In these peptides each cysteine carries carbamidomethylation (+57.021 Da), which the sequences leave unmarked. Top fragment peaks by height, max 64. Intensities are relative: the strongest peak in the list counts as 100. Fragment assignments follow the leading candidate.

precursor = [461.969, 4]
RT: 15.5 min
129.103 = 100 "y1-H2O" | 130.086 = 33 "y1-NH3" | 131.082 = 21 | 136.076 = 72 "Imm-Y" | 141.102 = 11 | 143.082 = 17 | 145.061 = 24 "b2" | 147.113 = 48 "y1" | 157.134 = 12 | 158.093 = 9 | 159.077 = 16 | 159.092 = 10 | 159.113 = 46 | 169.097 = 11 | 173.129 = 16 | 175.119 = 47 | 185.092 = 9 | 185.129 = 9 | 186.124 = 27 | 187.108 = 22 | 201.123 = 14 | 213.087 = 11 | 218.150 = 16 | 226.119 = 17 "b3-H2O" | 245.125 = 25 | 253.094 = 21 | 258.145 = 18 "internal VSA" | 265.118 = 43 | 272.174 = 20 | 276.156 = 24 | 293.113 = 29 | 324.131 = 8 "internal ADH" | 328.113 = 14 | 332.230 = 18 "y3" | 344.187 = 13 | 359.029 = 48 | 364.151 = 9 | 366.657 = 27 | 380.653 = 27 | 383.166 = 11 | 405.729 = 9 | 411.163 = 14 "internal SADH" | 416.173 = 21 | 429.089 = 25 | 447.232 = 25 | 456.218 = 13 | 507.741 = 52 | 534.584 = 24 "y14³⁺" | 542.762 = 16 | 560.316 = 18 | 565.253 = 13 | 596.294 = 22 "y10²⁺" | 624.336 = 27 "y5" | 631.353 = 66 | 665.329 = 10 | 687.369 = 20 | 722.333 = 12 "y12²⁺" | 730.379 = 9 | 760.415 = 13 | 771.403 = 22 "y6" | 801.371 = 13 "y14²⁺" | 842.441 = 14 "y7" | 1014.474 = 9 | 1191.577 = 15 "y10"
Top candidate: GSVSADHPDHAFYEGKK
Est. probability: 99%
Modified residues: none
Share of listed intensity explained: 34%
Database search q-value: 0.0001
Protein: Acyl-CoA dehydrogenase (MXAN_4671, Q1D3D6)
Taxon: Myxococcus xanthus
Order not shown by the fragments: G1-S2, S4-A5, D6-H7, P8-H10, Y13-E14, G15-K16

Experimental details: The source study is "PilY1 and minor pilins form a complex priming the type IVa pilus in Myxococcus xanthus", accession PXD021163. The biological material was derived from Myxococcus xanthus DK 1622. The proteins had been digested by trypsin. The instrument was Q Exactive.